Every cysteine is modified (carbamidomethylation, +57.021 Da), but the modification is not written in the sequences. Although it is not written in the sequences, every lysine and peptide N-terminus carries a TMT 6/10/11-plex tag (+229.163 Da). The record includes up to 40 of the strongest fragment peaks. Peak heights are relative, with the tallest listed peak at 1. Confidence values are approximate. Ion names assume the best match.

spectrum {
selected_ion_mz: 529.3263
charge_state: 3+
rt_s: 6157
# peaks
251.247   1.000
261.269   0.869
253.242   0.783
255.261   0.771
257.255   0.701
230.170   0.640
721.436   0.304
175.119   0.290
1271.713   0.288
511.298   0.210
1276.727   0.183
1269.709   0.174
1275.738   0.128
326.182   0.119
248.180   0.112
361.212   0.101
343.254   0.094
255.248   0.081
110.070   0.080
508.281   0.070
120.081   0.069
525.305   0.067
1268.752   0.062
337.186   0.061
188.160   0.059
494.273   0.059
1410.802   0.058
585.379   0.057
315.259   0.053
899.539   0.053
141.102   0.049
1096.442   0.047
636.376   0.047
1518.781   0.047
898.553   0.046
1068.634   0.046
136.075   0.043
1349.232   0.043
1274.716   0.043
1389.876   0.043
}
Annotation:
175.12: y1 +R
511.30: y5
721.44: y7 +PI
361.21: b1 +M
508.28: b2 +F
326.18: y3-NH3
494.27: y5-NH3
120.08: immonium F
230.17: cleaved tag
Shortlist: {"MFKPIPAPAR": "very high, 99%"}
Modified residues: only the fixed ones; Calculated monoisotopic mass: 1584.9580 Da; Precursor mass error: -0.6 ppm; Backbone bonds with an ion: 5 of 9; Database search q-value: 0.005; Protein's organism: Mytilus galloprovincialis; Precursor neutral mass: 1584.957 Da

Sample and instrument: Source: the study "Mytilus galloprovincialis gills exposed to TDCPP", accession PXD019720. Organism: Mytilus galloprovincialis. Conditions of this sample: run type: fraction series; material: gills; mixed conditions: control, solvent control (acetone) and TDCPP 10 µg/L at 7 and 28 days; extract: high pH reversed-phase peptide fraction; fraction: fraction 8. For digestion, trypsin was used. Measurements were performed with LTQ Orbitrap Elite as the instrument.